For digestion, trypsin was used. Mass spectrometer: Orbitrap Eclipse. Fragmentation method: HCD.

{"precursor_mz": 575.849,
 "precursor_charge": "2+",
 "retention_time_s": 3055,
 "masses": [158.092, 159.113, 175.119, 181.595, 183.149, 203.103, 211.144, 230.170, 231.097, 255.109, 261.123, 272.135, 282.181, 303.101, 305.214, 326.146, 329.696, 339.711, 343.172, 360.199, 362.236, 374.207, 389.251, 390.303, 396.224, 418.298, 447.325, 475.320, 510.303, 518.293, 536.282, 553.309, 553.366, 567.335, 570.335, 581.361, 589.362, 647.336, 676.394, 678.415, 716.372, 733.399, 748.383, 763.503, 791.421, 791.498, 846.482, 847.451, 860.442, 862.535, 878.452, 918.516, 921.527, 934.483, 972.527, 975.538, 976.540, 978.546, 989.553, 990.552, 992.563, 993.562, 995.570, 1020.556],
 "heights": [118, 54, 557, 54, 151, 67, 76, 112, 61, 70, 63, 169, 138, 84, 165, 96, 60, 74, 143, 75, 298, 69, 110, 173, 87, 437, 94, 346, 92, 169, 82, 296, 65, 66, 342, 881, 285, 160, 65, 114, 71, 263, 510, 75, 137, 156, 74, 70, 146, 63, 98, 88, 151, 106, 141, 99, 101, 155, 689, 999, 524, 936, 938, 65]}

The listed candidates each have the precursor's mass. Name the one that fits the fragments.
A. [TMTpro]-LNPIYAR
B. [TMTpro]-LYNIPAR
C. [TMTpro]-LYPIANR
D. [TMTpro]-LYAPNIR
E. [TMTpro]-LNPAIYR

C, that is, [TMTpro]-LYPIANR.

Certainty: 99%
Fragment matches: [(158.092, "y1-NH3"), (175.119, "y1"), (272.135, "y2-NH3"), (282.181, "int. PIA"), (305.214, "intact tag"), (343.172, "y3-NH3"), (360.199, "y3"), (374.207, "int. YPI"), (390.303, "a1"), (396.224, "int. PIAN"), (418.298, "b1"), (553.309, "y5-NH3"), (553.366, "a2"), (567.335, "parent-NH3++"), (570.335, "y5"), (581.361, "b2"), (678.415, "b3"), (716.372, "y6-NH3"), (733.399, "y6"), (763.503, "a4"), (791.498, "b4"), (862.535, "b5")]